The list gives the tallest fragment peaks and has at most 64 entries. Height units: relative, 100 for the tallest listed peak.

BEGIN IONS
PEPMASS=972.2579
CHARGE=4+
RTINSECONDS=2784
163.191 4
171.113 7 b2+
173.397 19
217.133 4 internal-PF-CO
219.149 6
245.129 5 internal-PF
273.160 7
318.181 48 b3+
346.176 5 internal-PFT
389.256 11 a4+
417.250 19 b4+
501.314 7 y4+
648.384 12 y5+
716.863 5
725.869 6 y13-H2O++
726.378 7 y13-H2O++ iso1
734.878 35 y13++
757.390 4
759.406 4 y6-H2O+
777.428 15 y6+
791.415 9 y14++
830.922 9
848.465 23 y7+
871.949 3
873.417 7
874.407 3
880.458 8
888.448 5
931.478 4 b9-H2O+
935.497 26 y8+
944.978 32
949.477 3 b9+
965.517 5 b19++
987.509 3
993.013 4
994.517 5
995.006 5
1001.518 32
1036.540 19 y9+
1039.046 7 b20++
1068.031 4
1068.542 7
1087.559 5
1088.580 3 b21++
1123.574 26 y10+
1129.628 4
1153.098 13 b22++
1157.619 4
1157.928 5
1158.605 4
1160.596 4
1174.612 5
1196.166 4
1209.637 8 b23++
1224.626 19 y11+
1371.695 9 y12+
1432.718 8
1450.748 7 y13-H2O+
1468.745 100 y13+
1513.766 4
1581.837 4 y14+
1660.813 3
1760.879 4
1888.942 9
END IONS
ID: AVFVPNASYSGPVKPSLSQFVELPFTSTSAEFNVLR
Estimated probability: 99%
Modifications: none; Formula: C180H273N43O53; Calculated monoisotopic mass: 3884.9989 Da; Share of listed intensity explained: 67%; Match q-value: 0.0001; Protein match: Periplasmic oligopeptide-binding protein (oppA, A0A0D8FXN5); Protein's organism: Ferrimicrobium acidiphilum; Measured neutral mass: 3885.002 Da; Order not shown by the fragments: A1-V2, P5-Y9, S10-Q19, N33-R36

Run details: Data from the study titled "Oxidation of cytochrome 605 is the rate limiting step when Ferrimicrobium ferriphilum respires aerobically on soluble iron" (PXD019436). Material from Ferrimicrobium acidiphilum DSM 19497 was analysed. Sample details: run type: fraction series; strain: DSM 19497; material: cells; fraction: basic reverse phase fraction 08. Digestion protease: trypsin. Instrument: Orbitrap Fusion, HCD.